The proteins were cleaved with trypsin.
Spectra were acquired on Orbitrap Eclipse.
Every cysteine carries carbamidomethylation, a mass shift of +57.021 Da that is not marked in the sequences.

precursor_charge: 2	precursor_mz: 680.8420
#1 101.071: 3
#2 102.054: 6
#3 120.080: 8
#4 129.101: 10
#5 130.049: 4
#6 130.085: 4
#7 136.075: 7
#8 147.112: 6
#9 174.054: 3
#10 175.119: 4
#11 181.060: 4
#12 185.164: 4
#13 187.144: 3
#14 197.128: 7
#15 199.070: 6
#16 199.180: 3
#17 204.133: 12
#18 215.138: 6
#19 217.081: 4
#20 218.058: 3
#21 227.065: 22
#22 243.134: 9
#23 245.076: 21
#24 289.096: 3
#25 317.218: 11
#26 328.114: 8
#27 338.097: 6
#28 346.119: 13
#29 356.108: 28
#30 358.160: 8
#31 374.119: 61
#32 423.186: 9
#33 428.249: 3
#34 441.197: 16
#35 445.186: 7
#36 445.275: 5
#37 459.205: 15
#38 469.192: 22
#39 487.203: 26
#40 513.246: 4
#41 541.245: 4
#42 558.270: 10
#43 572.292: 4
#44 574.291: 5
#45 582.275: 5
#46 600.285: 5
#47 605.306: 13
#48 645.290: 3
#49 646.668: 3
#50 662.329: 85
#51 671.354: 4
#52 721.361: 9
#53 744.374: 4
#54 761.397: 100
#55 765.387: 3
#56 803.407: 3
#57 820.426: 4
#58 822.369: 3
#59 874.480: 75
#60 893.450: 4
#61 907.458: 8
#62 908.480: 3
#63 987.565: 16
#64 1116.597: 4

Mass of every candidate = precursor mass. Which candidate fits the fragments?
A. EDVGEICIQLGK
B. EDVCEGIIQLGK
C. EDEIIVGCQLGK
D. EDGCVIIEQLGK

EDEIIVGCQLGK, choice C. b and y ion matches: 6 for A, 6 for B, 14 for C and 6 for D.

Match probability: 99%
Identified fragments: 101.071: immonium Q, 102.054: a1, 129.101: y1-H2O, 130.085: y1-NH3, 147.112: y1, 204.133: y2, 215.138: internal EI-CO, 217.081: a2, 218.058: internal GC, 227.065: b2-H2O, 243.134: internal EI, 245.076: b2, 289.096: internal CQ, 317.218: y3, 346.119: internal GCQ, 356.108: b3-H2O, 358.160: internal DEI, 374.119: b3, 428.249: y4-NH3, 445.186: internal VGCQ, 445.275: y4, 459.205: a4, 469.192: b4-H2O, 487.203: b4, 572.292: a5, 582.275: b5-H2O, 600.285: b5, 605.306: y5, 662.329: y6, 744.374: y7-NH3, 761.397: y7, 874.480: y8, 987.565: y9, 1116.597: y10